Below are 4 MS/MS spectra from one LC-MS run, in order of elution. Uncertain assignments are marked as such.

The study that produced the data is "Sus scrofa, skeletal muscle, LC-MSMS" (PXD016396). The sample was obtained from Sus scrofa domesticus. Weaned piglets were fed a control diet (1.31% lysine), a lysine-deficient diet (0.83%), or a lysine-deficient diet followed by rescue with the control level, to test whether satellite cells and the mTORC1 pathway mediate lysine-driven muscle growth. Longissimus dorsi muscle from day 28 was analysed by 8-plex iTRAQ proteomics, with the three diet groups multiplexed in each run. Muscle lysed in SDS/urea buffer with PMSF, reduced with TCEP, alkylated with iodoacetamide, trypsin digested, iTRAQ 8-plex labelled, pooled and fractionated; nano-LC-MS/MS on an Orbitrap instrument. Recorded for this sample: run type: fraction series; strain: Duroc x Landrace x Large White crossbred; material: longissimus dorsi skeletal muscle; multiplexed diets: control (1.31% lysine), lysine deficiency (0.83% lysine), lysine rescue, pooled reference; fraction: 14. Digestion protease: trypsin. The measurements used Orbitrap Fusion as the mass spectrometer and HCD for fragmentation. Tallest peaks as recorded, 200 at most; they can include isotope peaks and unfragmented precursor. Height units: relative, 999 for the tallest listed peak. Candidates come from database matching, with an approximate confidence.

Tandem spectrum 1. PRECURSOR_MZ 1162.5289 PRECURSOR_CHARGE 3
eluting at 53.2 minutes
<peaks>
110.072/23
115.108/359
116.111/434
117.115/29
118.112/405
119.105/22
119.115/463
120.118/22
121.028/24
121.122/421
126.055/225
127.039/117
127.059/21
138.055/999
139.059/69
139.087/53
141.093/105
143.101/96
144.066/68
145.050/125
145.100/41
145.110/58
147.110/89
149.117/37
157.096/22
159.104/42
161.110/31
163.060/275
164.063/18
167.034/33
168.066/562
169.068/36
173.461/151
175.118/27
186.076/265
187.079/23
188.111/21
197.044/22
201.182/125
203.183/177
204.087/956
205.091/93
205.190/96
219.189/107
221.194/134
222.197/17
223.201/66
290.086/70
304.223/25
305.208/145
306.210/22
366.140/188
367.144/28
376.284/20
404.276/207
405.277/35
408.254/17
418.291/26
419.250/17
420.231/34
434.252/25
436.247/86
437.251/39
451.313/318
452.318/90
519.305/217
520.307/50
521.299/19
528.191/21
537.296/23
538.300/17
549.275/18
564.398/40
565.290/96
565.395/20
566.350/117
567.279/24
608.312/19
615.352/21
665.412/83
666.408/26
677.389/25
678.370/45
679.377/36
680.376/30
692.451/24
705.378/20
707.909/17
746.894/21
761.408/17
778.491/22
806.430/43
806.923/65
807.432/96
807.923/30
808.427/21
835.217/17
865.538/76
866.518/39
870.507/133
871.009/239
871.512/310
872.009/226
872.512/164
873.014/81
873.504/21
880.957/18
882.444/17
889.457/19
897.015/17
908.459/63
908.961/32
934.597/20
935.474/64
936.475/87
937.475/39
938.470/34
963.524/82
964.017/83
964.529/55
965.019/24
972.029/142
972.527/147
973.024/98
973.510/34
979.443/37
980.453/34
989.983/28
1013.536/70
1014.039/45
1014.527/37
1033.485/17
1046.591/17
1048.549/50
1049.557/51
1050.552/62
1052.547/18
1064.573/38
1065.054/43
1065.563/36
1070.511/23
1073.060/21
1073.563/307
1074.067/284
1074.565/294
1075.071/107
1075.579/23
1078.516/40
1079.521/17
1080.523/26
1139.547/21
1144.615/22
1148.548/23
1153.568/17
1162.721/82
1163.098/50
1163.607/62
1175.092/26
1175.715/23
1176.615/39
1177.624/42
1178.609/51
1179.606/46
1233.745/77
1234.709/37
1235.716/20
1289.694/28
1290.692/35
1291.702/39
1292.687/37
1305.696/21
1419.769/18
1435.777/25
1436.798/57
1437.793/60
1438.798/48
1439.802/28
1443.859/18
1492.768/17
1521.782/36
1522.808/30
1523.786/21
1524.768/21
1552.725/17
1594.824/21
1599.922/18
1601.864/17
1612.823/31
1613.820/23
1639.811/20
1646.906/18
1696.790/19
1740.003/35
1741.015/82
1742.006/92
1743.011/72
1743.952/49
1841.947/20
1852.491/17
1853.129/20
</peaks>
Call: [+304.2054]-VDWC[+57.0215]N[+1540.5285]VSLVDK[+304.2054] at M+2 (high)
Molecular formula: C130[13C]14H235N23[15N]2O70S; Observed mass: 3484.565 Da (M+2 peak)
Peaks accounted for: 115.11 is tag reporter; 116.11 is tag reporter; 117.12 is tag reporter; 118.11 is tag reporter; 119.11 is tag reporter; 119.12 is tag reporter; 120.12 is tag reporter; 121.12 is tag reporter; 138.06 is oxonium HexNAc fragment; 139.06 is oxonium HexNAc fragment iso1; 144.07 is oxonium HexNAc fragment; 168.07 is oxonium HexNAc-2H2O; 169.07 is oxonium HexNAc-2H2O iso1; 186.08 is oxonium HexNAc-H2O; 187.08 is oxonium HexNAc-H2O iso1; 204.09 is oxonium HexNAc; 205.09 is oxonium HexNAc iso1; 305.21 is intact tag; 306.21 is intact tag iso1; 366.14 is oxonium HexHexNAc; 367.14 is oxonium HexHexNAc iso1; 404.28 is b(1); 405.28 is b(1) iso1; 451.31 is y(1); 452.32 is y(1) iso1; 519.31 is b(2); 520.31 is b(2) iso1; 566.35 is y(2); 665.41 is y(3); 677.39 is a(3); 778.49 is y(4); 865.54 is y(5); 972.03 is Y0++; 972.53 is Y0++ iso1; 973.02 is Y0++ iso2; 979.44 is b(5); 980.45 is b(5) iso1; 1073.56 is Y1++; 1074.07 is Y1++ iso1; 1074.57 is Y1++ iso2; 1075.07 is Y1++ iso3; 1078.52 is b(6); 1079.52 is b(6) iso1; 1080.52 is b(6) iso2; 1148.55 is b(7)-NH3; 1175.09 is Y2++; 1521.78 is y(10)-H2O

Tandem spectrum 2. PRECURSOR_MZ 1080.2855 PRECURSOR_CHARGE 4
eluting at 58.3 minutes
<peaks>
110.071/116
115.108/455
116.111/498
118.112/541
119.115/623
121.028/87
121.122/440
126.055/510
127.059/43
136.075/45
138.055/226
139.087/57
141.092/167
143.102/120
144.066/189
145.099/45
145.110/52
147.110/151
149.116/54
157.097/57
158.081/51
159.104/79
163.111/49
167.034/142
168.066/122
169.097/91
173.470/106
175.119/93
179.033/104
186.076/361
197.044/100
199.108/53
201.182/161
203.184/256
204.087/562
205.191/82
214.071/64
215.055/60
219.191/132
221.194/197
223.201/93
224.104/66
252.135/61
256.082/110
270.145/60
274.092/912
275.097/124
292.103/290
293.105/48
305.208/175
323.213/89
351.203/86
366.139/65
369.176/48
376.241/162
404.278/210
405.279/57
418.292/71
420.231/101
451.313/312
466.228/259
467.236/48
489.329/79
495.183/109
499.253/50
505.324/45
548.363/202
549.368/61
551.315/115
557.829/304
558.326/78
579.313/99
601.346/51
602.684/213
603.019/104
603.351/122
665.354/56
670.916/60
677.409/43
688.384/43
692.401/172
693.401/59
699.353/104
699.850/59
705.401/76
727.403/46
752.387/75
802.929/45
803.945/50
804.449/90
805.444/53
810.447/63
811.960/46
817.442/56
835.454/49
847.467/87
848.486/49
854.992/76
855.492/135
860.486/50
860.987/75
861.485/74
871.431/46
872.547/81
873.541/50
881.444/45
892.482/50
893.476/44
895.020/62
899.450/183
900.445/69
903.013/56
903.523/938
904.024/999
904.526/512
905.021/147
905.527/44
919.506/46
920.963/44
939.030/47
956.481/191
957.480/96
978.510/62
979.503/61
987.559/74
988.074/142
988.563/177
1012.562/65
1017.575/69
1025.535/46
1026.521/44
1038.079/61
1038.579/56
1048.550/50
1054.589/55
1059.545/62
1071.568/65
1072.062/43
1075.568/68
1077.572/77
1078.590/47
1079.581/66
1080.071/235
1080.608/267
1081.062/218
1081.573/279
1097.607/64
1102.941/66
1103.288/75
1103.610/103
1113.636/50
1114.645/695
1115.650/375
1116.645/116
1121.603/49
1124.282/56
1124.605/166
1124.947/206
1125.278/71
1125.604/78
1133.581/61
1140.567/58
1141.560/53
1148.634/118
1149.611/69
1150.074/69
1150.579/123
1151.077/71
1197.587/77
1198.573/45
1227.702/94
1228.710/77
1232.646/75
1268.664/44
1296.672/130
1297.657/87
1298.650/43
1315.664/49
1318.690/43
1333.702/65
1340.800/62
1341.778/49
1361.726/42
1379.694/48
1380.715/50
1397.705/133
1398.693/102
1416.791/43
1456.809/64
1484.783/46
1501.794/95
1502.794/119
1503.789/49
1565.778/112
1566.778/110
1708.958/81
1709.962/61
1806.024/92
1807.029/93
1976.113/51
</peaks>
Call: no reliable match
Observed mass: 4317.113 Da

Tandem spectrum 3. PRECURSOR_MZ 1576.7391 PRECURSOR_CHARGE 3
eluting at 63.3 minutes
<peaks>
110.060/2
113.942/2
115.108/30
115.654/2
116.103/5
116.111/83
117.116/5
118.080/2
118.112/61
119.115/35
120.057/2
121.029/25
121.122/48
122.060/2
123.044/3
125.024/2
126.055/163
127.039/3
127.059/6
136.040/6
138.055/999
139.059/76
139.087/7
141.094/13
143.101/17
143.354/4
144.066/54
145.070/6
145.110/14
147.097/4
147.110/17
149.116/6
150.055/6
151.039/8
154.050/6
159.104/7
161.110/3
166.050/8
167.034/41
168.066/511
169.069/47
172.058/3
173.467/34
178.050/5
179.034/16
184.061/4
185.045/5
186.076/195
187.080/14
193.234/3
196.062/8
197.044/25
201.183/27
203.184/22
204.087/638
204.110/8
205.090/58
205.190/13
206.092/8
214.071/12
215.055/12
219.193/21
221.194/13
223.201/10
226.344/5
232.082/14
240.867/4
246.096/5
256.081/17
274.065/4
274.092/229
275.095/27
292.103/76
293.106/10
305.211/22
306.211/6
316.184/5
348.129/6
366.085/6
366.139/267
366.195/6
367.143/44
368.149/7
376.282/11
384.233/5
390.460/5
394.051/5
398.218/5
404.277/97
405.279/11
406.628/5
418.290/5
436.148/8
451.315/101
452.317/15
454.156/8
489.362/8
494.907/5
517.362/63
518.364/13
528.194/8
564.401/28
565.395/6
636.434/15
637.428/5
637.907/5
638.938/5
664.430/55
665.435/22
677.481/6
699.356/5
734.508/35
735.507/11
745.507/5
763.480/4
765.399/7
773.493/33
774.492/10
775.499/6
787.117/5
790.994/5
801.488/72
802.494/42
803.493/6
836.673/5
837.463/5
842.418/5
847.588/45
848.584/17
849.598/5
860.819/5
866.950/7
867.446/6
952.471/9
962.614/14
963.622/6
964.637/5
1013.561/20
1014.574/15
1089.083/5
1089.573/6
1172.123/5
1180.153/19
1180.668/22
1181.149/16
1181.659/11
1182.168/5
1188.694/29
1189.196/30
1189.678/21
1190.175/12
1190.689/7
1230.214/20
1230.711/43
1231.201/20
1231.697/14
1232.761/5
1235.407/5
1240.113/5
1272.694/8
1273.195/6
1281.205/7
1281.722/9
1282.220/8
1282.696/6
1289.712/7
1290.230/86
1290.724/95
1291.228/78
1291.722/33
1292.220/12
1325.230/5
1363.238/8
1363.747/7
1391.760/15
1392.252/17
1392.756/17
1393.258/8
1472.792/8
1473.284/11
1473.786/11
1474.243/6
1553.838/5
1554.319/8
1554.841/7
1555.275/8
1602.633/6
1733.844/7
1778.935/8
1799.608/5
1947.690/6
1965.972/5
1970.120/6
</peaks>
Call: [+304.2054]-VIFHPDNSTVDIGLIK[+304.2054], glycosylated (about 2352 Da of glycan, composition uncertain) (high)
Observed mass: 4727.195 Da
Peaks accounted for: 115.11 is tag reporter; 116.10 is tag reporter; 116.11 is tag reporter; 117.12 is tag reporter; 118.11 is tag reporter; 119.12 is tag reporter; 121.12 is tag reporter; 138.06 is oxonium HexNAc fragment; 139.06 is oxonium HexNAc fragment iso1; 144.07 is oxonium HexNAc fragment; 145.07 is oxonium HexNAc fragment iso1; 168.07 is oxonium HexNAc-2H2O; 169.07 is oxonium HexNAc-2H2O iso1; 186.08 is oxonium HexNAc-H2O; 187.08 is oxonium HexNAc-H2O iso1; 204.09 is oxonium HexNAc; 205.09 is oxonium HexNAc iso1; 206.09 is oxonium HexNAc iso2; 274.09 is oxonium NeuAc-H2O; 275.10 is oxonium NeuAc-H2O iso1; 292.10 is oxonium NeuAc; 293.11 is oxonium NeuAc iso1; 305.21 is intact tag; 306.21 is intact tag iso1; 366.14 is oxonium HexHexNAc; 367.14 is oxonium HexHexNAc iso1; 368.15 is oxonium HexHexNAc iso2; 376.28 is a(1); 398.22 is internal IFH; 404.28 is b(1); 405.28 is b(1) iso1; 451.32 is y(1); 452.32 is y(1) iso1; 517.36 is b(2); 518.36 is b(2) iso1; 564.40 is y(2); 636.43 is a(3); 664.43 is b(3); 665.44 is b(3) iso1; 734.51 is y(4); 735.51 is y(4) iso1; 773.49 is a(4); 774.49 is a(4) iso1; 775.50 is a(4) iso2; 801.49 is b(4); 802.49 is b(4) iso1; 803.49 is b(4) iso2; 847.59 is y(5); 848.58 is y(5) iso1; 962.61 is y(6); 963.62 is y(6) iso1; 1013.56 is b(6); 1014.57 is b(6) iso1; 1188.69 is Y0++; 1189.20 is Y0++ iso1; 1290.23 is Y1++; 1290.72 is Y1++ iso1; 1291.23 is Y1++ iso2; 1291.72 is Y1++ iso3; 1391.76 is Y2++; 1392.25 is Y2++ iso1; 1392.76 is Y2++ iso2; 1393.26 is Y2++ iso3

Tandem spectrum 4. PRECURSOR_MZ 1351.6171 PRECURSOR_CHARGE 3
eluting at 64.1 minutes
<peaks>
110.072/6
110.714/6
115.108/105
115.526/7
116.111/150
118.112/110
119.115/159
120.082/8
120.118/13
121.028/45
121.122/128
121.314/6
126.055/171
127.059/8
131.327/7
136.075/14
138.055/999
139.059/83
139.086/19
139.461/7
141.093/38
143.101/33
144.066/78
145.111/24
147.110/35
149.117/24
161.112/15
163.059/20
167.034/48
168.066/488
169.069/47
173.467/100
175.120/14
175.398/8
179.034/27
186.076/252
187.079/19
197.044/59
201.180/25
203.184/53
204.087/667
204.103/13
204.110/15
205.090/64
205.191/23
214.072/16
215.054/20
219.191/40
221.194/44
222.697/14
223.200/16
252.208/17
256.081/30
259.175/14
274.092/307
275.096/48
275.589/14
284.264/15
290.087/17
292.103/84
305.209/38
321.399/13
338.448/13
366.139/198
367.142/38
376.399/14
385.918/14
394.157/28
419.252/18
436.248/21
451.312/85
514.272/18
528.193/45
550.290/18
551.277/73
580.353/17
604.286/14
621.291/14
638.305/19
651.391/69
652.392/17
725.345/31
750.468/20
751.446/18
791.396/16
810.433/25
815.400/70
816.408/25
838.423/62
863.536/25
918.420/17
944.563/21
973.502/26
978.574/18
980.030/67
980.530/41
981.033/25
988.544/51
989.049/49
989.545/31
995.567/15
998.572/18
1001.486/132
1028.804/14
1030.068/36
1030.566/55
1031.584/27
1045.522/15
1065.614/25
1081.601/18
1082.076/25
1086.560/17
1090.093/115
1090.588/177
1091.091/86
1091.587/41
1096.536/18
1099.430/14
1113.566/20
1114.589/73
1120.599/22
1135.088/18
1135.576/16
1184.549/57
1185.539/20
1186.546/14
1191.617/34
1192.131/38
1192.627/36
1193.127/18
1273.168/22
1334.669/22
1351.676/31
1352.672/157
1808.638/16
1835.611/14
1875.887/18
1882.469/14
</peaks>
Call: [+304.2054]-N[+2075.7299]MTLFSDLVAEK[+304.2054] at M+1 (high)
Molecular formula: C153[13C]14H275N25[15N]2O84S; Observed mass: 4051.829 Da (M+1 peak)
Peaks accounted for: 115.11 is tag reporter; 116.11 is tag reporter; 118.11 is tag reporter; 119.12 is tag reporter; 120.12 is tag reporter; 121.12 is tag reporter; 138.06 is oxonium HexNAc fragment; 139.06 is oxonium HexNAc fragment iso1; 144.07 is oxonium HexNAc fragment; 168.07 is oxonium HexNAc-2H2O; 169.07 is oxonium HexNAc-2H2O iso1; 186.08 is oxonium HexNAc-H2O; 187.08 is oxonium HexNAc-H2O iso1; 204.09 is oxonium HexNAc; 205.09 is oxonium HexNAc iso1; 274.09 is oxonium NeuAc-H2O; 275.10 is oxonium NeuAc-H2O iso1; 292.10 is oxonium NeuAc; 305.21 is intact tag; 366.14 is oxonium HexHexNAc; 367.14 is oxonium HexHexNAc iso1; 419.25 is b(1); 451.31 is y(1); 528.19 is oxonium Hex2HexNAc; 550.29 is b(2); 580.35 is y(2); 651.39 is y(3); 652.39 is y(3) iso1; 750.47 is y(4); 863.54 is y(5); 978.57 is y(6); 988.54 is Y0++; 989.05 is Y0++ iso1; 989.55 is Y0++ iso2; 1065.61 is y(7); 1090.09 is Y1++; 1090.59 is Y1++ iso1; 1091.09 is Y1++ iso2; 1091.59 is Y1++ iso3; 1096.54 is b(7)-NH3; 1113.57 is b(7); 1191.62 is Y2++